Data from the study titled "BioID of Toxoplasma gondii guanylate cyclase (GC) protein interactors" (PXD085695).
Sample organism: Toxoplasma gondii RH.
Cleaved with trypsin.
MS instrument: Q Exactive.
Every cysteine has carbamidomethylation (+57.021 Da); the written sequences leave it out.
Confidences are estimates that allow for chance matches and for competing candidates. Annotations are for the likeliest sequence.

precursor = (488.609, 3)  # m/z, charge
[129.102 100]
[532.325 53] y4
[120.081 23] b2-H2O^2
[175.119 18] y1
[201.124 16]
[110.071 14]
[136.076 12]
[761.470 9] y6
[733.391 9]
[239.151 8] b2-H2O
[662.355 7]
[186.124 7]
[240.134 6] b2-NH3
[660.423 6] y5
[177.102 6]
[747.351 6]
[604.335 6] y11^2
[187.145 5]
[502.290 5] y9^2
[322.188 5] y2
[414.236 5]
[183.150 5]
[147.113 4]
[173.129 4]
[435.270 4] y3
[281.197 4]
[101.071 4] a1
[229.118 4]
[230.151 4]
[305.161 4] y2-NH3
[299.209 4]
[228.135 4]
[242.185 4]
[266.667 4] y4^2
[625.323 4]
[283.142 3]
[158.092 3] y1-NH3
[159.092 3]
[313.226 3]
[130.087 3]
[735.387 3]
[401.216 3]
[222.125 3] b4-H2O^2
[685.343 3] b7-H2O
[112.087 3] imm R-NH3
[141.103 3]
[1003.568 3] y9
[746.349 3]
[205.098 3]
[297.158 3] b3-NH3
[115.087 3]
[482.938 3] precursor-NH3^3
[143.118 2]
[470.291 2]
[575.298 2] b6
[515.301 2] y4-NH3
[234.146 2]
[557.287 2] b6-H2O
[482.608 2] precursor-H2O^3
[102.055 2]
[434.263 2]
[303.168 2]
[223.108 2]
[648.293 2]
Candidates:
1) QKGFGGQTKPIFR, 0.99
PTMs: none
Monoisotopic mass: 1462.8045 Da
Intensity explained: 40%
Backbone bonds with an ion: 9 of 12
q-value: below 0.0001
From protein: Ribosomal protein L41 (BN1205_045780, B9PU99)
Protein positions: 47-59
Protein's organism: Toxoplasma gondii
Precursor neutral mass: 1462.805 Da
Looks chimeric with: LKAPMSLSK [z=2] - 147.113 y1, 234.146 y2, 242.185 b2, 313.226 b3, 434.263 y4, 662.355 y6, 733.391 y7